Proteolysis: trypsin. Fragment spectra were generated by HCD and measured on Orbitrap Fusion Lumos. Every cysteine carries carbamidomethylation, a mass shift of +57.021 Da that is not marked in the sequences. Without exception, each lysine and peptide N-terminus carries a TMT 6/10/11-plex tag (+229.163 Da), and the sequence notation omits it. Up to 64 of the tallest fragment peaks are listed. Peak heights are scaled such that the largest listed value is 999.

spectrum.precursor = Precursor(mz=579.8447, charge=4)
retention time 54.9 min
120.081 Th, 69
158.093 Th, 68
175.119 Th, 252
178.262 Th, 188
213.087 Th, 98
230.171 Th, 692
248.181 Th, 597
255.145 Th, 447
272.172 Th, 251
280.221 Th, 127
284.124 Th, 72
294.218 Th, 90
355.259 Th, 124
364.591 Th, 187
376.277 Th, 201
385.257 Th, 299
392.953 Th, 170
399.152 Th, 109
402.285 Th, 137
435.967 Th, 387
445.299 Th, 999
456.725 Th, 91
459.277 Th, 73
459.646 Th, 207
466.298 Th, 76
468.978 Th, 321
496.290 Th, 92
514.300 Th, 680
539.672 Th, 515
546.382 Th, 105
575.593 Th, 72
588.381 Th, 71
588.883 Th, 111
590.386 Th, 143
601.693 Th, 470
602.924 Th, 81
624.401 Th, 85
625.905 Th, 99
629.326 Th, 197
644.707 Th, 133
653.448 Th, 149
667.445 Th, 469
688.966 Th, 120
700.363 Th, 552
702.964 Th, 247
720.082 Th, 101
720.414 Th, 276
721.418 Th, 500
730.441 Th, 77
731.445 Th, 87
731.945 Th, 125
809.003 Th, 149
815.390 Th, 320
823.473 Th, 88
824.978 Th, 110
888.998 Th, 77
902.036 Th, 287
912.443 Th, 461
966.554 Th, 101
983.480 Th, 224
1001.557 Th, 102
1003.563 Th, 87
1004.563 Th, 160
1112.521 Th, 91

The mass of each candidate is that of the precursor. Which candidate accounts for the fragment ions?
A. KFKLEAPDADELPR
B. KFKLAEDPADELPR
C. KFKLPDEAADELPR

A
b and y ions matched to peaks: 26 for A, 22 for B and 18 for C.

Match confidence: almost certain, 99%
Interpreted peaks: 175.119 (y1); 272.172 (y2); 385.257 (y3); 514.300 (y4); 629.326 (y5); 700.363 (y6); 815.390 (y7); 912.443 (y8); 456.725 (y8++); 983.480 (y9); 1112.521 (y10); 294.218 (b1++); 546.382 (b3++); 364.591 (b3+++); 602.924 (b4++); 402.285 (b4+++); 667.445 (b5++); 445.299 (b5+++); 702.964 (b6++); 468.978 (b6+++); 809.003 (b8++); 539.672 (b8+++); 902.036 (b10++); 601.693 (b10+++); 966.554 (b11++); 644.707 (b11+++); 158.093 (y1-NH3); 255.145 (y2-NH3); 496.290 (y4-H2O); 575.593 (prec-NH3++++); 213.087 (PD internal); 284.124 (APD internal); 399.152 (PDAD internal); 120.081 (immonium F); 230.171 (tag ion)